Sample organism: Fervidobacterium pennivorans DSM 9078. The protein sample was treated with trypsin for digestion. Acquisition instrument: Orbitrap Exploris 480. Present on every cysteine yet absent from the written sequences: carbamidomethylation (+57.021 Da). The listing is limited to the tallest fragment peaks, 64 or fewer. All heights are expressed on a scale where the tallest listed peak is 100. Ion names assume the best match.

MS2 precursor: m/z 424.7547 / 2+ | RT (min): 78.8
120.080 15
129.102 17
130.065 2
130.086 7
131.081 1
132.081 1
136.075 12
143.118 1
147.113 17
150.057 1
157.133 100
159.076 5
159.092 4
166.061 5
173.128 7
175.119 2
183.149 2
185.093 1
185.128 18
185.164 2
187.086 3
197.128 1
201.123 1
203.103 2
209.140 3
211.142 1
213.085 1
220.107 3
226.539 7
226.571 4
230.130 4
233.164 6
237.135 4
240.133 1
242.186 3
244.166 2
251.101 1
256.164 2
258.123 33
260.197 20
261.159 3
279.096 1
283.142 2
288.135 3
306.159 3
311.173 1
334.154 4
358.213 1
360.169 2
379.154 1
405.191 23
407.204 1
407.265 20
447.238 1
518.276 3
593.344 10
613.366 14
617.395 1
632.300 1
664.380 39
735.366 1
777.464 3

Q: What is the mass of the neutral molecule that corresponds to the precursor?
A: 847.495 Da, i.e. (m/z − 1.00728) × 2.

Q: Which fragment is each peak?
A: 147.11 y1 +K | 260.20 y2 +L | 407.27 y3 +F | 593.34 y4 +W | 664.38 y5 +A | 777.46 y6 +I | 185.13 b2 +AI | 256.16 b3 +A | 129.10 y1-H2O | 130.09 y1-NH3 | 242.19 y2-H2O | 157.13 a2 | 230.13 internal-AW-CO | 233.16 internal-FL-CO | 258.12 internal-AW | 261.16 internal-FL | 306.16 internal-WF-CO | 334.15 internal-WF | 405.19 internal-AWF | 447.24 internal-WFL | 518.28 internal-IAWF | 120.08 imm F | 159.09 imm W

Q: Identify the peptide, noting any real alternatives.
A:
1. AIAWFLK (confidence 99%)

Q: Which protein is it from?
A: Fructose-2,6-bisphosphatase (Ferpe_0167, H9U9X5), residues 38 to 44.

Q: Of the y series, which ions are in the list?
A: y1, y2, y3, y4, y5 and y6.

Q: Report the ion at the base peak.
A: Ion: a2. m/z: 157.133. Corresponds to the first 2 residues (AI), charge 1+, minus CO.

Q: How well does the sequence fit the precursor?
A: The m/z should be 424.7551 in theory, so the error is -0.9 ppm.